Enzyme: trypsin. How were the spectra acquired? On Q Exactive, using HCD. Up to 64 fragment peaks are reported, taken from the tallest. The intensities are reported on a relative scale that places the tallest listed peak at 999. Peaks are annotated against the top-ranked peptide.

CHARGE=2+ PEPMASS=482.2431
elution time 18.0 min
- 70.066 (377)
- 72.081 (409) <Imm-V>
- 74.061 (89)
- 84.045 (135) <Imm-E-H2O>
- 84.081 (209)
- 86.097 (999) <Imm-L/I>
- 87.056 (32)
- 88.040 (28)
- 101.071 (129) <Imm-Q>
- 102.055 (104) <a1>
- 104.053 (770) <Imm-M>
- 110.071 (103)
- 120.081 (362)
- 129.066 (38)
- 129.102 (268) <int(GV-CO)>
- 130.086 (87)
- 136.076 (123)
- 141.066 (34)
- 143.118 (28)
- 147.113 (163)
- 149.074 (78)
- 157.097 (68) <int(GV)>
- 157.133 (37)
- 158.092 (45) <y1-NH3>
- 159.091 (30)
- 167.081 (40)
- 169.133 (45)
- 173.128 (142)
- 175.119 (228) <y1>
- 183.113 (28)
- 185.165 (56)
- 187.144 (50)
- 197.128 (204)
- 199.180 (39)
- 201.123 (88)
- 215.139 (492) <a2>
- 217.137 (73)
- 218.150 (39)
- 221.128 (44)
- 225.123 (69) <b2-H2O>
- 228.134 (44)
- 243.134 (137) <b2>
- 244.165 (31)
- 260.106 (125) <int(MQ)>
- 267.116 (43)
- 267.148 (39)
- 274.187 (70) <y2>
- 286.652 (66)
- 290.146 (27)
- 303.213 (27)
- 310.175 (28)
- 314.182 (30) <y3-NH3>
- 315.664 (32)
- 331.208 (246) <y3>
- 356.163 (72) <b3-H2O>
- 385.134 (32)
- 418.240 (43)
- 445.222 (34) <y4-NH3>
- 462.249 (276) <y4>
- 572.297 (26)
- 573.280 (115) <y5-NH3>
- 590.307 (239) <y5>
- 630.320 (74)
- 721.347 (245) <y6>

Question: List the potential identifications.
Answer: ELMQMGVR 0.99

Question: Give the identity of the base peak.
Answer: That peak, m/z 86.097, is Imm-L/I: the immonium ion of leucine or isoleucine.

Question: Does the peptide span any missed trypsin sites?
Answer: No missed sites.